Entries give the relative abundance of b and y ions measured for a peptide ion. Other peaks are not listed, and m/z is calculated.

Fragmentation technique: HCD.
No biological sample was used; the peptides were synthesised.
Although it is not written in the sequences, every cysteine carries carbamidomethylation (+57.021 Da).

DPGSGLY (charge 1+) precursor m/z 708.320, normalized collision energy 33
182.081	120	y1+
213.087	280	b2+
270.108	350	b3+
295.165	110	y2+
357.140	330	b4+
414.162	919	b5+
439.219	40	y4+
527.246	999	b6+
593.293	200	y6+

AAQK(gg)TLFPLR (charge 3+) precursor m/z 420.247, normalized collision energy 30
143.081	90	b2+
175.119	230	y1+
193.132	140	y3++
266.666	60	y4++
271.140	70	b3+
288.203	80	y2+
385.256	999	y3+
513.278	40	b4+
532.324	559	y4+
614.326	50	b5+
645.408	170	y5+
727.410	70	b6+
746.456	80	y6+

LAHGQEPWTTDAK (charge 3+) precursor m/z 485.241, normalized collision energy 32
147.113	140	y1+
185.128	10	b2+
218.150	500	y2+
254.137	10	b5++
268.140	20	y5++
318.659	60	b6++
322.187	200	b3+
333.177	160	y3+
361.179	20	y6++
367.185	180	b7++
379.209	70	b4+
409.706	220	y7++
434.225	290	y4+
460.225	20	b8++
507.267	280	b5+
535.272	999	y5+
636.310	579	b6+
721.352	350	y6+
733.363	130	b7+
818.404	200	y7+
919.442	40	b8+

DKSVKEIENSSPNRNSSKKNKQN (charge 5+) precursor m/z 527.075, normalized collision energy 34
133.061	500	y1+
195.111	106	y3++
244.129	515	b2+
261.119	166	y2+
279.666	30	b5++
316.180	272	y5++
331.161	197	b3+
344.187	348	b6++
380.227	61	y6++
389.214	106	y3+
400.729	182	b7++
423.743	30	y7++
430.230	272	b4+
465.251	106	b8++
467.259	61	y8++
472.255	333	y12+++
501.266	575	y13+++
503.257	288	y4+
522.272	91	b9++
524.281	999	y9++
528.937	15	b14+++
530.276	469	y14+++
558.325	151	b5+
565.788	76	b10++
566.952	30	b15+++
568.291	908	y15+++
609.304	30	b11++
611.305	726	y16+++
631.352	166	y5+
649.000	318	y17+++
659.353	45	y11++
687.367	166	b6+
692.014	227	y18+++
707.879	424	y12++
710.370	30	b19+++
734.712	288	y19+++
751.395	121	y13++
759.447	45	y6+
794.911	182	y14++
851.933	136	y15++
916.454	136	y16++

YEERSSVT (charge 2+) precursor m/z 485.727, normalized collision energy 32
120.066	789	y1+
219.134	60	y2+
293.113	180	b2+
376.664	70	b6++
549.299	90	y5+
578.257	80	b4+
665.289	60	b5+
678.342	789	y6+
752.321	999	b6+
807.384	649	y7+
851.389	659	b7+

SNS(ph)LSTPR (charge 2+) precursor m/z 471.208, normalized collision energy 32
175.119	70	y1+
202.082	260	b2+
272.172	310	y2+
369.081	50	b3+
373.219	210	y3+
460.251	999	y4+
573.336	300	y5+
740.334	90	y6+

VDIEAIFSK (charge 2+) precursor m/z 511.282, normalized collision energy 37
147.113	190	y1+
215.103	519	b2+
234.145	559	y2+
328.187	50	b3+
381.213	999	y3+
457.229	10	b4+
494.297	260	y4+
528.266	10	b5+
565.334	500	y5+
694.377	509	y6+
807.461	280	y7+
922.488	270	y8+

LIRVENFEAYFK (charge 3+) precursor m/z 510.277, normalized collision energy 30
147.113	360	y1+
227.175	130	b2+
294.181	619	y2+
306.197	40	b5++
363.219	40	b6++
383.277	90	b3+
402.700	70	y6++
436.753	30	b7++
457.245	320	y3+
482.345	40	b4+
501.274	30	b8++
528.282	949	y4+
611.388	340	b5+
651.828	460	y10++
657.324	679	y5+
708.370	500	y11++
725.430	999	b6+
804.393	200	y6+
872.499	280	b7+
918.436	80	y7+

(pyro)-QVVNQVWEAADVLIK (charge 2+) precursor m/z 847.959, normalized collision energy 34
147.113	270	y1+
211.108	20	b2+
260.197	210	y2+
310.176	230	b3+
373.281	260	y3+
424.219	300	b4+
472.349	190	y4+
552.278	999	b5+
587.376	100	y5+
651.346	370	b6+
658.413	140	y6+
729.451	240	y7+
837.425	100	b7+
858.493	310	y8+
966.468	30	b8+
1044.572	949	y9+
1143.641	260	y10+
1271.699	30	y11+

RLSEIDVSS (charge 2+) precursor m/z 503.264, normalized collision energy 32
106.050	80	y1+
193.082	190	y2+
357.693	10	b6++
450.743	30	b8++
486.267	120	b4+
599.351	70	b5+
714.378	999	b6+
813.446	250	b7+
900.479	50	b8+

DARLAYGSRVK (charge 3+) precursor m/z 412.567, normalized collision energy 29
147.113	70	y1+
172.090	20	b3++
187.071	20	b2+
228.632	20	b4++
245.161	40	y4++
246.181	10	y2+
264.150	80	b5++
273.672	160	y5++
343.172	160	b3+
345.682	10	b6++
355.203	280	y6++
390.722	30	y7++
402.282	30	y3+
447.264	20	y8++
456.257	240	b4+
489.314	180	y4+
495.759	150	b9++
525.314	100	y9++
527.294	979	b5+
545.294	60	b10++
546.336	999	y5+
560.833	60	y10++
690.357	50	b6+
709.399	230	y6+
747.378	20	b7+
780.436	20	y7+